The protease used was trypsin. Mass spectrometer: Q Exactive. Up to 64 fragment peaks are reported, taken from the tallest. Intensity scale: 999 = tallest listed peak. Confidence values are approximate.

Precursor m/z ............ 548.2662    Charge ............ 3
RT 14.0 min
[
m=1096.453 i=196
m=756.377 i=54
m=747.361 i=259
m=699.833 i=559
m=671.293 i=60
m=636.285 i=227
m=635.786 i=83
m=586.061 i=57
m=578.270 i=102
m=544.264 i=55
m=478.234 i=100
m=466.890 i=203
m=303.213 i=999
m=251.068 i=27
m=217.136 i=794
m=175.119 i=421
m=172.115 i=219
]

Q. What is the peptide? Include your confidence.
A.
- MIKDAEAHAEEDKR - 0.99

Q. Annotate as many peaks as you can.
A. 175.119 -> y1 | 303.213 -> y2 | 747.361 -> y6 | 478.234 -> y8++ | 578.270 -> y10++ | 635.786 -> y11++ | 699.833 -> y12++ | 466.890 -> y12+++ | 756.377 -> y13++ | 217.136 -> a2